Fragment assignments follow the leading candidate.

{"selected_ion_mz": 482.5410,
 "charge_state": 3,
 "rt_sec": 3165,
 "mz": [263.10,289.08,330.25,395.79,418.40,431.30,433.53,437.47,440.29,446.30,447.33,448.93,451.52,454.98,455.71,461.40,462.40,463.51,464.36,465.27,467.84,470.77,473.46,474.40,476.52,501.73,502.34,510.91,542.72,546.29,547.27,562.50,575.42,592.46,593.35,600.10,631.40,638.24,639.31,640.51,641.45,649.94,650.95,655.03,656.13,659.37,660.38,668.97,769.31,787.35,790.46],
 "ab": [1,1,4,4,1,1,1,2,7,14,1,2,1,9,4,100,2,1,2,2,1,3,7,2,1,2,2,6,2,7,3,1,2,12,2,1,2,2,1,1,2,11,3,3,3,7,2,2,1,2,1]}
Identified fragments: 546.29 y4, 659.37 y5, 330.25 y5(2+), 395.79 y6(2+), 446.30 y7(2+), 510.91 y8(2+), 592.46 y9(2+), 649.94 y10(2+), 547.27 y4+i, 660.38 y5+i
Putative peptide: M[+15.9949]DYETMLDFHK
P(correct): 0.99
Mods: oxidation on M1; Precursor error: +0.6 ppm; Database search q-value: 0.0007; Organism: Butyrivibrio fibrisolvens; Measured neutral mass: 1444.601 Da; Residues whose order the peaks leave open: D8-K11

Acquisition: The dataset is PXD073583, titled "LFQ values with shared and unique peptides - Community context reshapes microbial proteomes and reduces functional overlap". Conditions of this sample: medium: YCFA medium. Proteins were cut into peptides with trypsin. Fragmentation was done with CID. The fragment scans are low resolution (about ±0.5 m/z).